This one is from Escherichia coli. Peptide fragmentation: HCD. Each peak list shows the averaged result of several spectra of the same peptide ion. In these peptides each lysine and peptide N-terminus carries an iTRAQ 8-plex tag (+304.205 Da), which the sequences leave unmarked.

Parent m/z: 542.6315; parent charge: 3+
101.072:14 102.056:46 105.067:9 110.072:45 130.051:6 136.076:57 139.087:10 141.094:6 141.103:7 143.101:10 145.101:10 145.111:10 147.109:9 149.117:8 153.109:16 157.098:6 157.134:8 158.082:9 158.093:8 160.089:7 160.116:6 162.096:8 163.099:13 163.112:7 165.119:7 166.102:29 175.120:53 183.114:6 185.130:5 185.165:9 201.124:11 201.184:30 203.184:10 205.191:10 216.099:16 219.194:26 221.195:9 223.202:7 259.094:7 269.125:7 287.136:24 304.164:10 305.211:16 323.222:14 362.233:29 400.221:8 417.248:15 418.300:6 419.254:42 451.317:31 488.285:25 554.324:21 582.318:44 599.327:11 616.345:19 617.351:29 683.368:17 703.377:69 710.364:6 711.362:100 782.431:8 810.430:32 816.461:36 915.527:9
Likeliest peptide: GGYEVLSQALER
Certainty: confident, 99%
Next best: nothing close
Molecular formula: C64[13C]7H116N19[15N]O23
Monoisotopic mass: 1624.8727 Da
Backbone bonds with an ion: 11 of 11
Protein: 7-carboxy-7-deazaguanine synthase (queE, P64554)
Assignments:
mz,ion
101.072,immonium Q
102.056,immonium E
136.076,immonium Y
157.134,AL-CO internal
158.093,y_1-NH3+
175.120,y_1+
183.114,LS-H2O internal
185.130,AL internal
201.124,LS internal
216.099,SQ internal
287.136,y_2-NH3+
304.164,y_2+
305.211,whole tag
362.233,b_1+
400.221,y_3-NH3+
417.248,y_3+
419.254,b_2+
488.285,y_4+
554.324,a_3+
582.318,b_3+
599.327,y_5-NH3+
616.345,y_5+
683.368,a_4+
703.377,y_6+
711.362,b_4+
782.431,a_5+
810.430,b_5+
816.461,y_7+
915.527,y_8+